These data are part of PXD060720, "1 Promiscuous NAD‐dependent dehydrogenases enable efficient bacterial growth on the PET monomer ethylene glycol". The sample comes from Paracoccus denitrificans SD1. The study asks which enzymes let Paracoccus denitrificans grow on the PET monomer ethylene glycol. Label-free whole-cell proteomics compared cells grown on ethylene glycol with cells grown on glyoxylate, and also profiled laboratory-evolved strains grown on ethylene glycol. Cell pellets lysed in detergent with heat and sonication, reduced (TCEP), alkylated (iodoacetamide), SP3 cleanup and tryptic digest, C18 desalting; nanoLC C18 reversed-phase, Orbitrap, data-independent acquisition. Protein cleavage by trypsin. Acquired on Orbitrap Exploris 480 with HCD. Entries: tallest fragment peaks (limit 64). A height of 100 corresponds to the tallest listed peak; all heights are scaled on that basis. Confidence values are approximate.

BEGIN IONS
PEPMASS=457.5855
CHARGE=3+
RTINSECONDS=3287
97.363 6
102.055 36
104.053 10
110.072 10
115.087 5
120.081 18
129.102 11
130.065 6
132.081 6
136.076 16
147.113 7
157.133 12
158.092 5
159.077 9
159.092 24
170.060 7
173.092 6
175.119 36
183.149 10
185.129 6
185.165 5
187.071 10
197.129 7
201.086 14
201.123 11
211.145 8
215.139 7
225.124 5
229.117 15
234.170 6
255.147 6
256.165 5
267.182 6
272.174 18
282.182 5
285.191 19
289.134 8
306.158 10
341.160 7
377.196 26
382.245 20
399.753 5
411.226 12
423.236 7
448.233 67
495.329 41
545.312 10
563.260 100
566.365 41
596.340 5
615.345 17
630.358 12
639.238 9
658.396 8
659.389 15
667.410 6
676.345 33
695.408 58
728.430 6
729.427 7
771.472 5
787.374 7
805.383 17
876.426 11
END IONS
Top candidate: KGVPIAEIDAAMR, probability 0.99
PTMs: none
Chemical formula: C59H103N17O18S
Backbone bonds with an ion: 10 of 12
Source protein: 3-hydroxyacyl-CoA dehydrogenase (Pden_4792, A1BBF9)
Species: Paracoccus denitrificans
Precursor neutral mass: 1369.735 Da
Residues the ladder does not order: K1-V3
Assignments: 175.12 = y1, 306.16 = y2, 377.20 = y3, 448.23 = y4, 563.26 = y5, 676.35 = y6, 805.38 = y7, 876.43 = y8, 285.19 = b3, 382.25 = b4, 495.33 = b5, 566.37 = b6, 695.41 = b7, 158.09 = y1-NH3, 289.13 = y2-NH3, 787.37 = y7-H2O, 267.18 = b3-H2O, 667.41 = a7, 157.13 = IA-CO internal, 159.08 = DA-CO internal, 173.09 = AE-CO internal, 183.15 = PI-CO internal, 185.13 = IA internal, 187.07 = DA internal, 197.13 = VP internal, 201.09 = AE internal, 201.12 = ID-CO internal, 211.15 = PI internal, 229.12 = ID internal, 282.18 = PIA internal, 411.23 = PIAE internal, 102.06 = imm E, 104.05 = imm M